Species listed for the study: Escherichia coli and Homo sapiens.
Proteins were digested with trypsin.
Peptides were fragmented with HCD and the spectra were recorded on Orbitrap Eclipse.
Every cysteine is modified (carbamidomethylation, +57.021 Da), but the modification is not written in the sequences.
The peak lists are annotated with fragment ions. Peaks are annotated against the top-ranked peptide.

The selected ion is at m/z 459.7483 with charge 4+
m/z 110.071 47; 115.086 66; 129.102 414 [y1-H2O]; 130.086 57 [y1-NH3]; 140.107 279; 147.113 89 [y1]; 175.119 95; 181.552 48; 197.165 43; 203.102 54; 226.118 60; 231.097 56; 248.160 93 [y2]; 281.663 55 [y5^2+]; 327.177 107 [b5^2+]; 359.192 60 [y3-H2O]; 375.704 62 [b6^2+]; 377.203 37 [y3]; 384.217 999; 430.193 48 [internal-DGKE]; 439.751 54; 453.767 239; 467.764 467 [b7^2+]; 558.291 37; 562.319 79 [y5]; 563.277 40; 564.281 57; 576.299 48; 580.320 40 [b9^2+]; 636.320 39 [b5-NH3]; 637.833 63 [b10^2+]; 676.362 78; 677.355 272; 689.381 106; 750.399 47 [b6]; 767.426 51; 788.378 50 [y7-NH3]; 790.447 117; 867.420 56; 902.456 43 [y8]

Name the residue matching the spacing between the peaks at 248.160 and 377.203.
gap=129.043; residue=glutamate (E); residue mass=129.043

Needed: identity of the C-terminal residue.
K, lysine.

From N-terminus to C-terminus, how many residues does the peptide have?
Number of residues: 15.

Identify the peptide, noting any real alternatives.
1. RRPENPK[+56.0262]PQDGKETK	0.90